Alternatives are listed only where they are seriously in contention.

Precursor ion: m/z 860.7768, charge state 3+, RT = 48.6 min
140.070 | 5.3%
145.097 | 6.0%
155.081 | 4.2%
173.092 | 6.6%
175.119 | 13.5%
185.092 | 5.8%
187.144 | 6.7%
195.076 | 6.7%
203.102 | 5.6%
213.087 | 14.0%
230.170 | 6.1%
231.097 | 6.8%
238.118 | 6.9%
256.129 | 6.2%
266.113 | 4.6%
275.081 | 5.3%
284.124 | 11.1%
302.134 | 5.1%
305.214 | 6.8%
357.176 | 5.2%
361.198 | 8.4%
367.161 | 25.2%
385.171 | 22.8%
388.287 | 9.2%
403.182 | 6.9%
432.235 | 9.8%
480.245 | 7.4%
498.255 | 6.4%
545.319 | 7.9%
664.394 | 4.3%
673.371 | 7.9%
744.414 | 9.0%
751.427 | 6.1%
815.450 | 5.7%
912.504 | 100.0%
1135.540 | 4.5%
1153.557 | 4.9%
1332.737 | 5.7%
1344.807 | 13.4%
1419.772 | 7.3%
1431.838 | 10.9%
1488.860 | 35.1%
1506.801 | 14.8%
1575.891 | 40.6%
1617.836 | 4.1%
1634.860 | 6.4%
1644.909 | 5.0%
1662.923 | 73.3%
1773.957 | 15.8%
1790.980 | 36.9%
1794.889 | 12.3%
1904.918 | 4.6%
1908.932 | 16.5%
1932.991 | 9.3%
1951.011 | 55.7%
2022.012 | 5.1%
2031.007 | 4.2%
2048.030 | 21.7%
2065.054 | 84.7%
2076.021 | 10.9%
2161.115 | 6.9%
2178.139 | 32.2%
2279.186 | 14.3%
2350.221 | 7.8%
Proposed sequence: ETATLNC[+57.0215]QSSGSK[+304.2071]PAAQLAWR, probability 99%
Mods: carbamidomethylation on C7 and a TMTpro tag on K13 | Formula: C103[13C]7H179N31[15N]2O36S | Error: -0.0 ppm | Matched intensity: 78% | Cleavages seen: 19 of 20 | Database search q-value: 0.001 | Species: Rattus norvegicus | Precursor neutral mass: 2579.309 Da | Residues the ladder does not order: E1-T2
Peak assignments: 175.119 y1; 361.198 y2; 432.235 y3; 545.319 y4; 673.371 y5; 744.414 y6; 815.450 y7; 912.504 y8; 1344.807 y9; 1431.838 y10; 1488.860 y11; 1575.891 y12; 1662.923 y13; 1790.980 y14; 1951.011 y15; 2065.054 y16; 2178.139 y17; 2279.186 y18; 2350.221 y19; 231.097 b2; 302.134 b3; 403.182 b4; 664.394 y9-17^2+; 1644.909 y13-18; 1773.957 y14-17; 1932.991 y15-18; 2048.030 y16-17; 2161.115 y17-17; 213.087 b2-18; 284.124 b3-18; 385.171 b4-18; 498.255 b5-18; 203.102 a2; 145.097 internal-TA-28; 155.081 internal-TA-18; 173.092 internal-TA; 275.081 internal-NC[+57.0215]; 305.214 intact tag

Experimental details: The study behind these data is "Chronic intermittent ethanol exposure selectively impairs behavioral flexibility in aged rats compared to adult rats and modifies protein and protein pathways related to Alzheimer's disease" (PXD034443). The sample material stems from Rattus norvegicus. Sample details: material: hippocampus; time: young adult (8 weeks old at start); tmt mix: ethanol gavage and water gavage rats; fraction: 24. Proteins were cut into peptides with trypsin. Analysis was carried out on Q Exactive HF.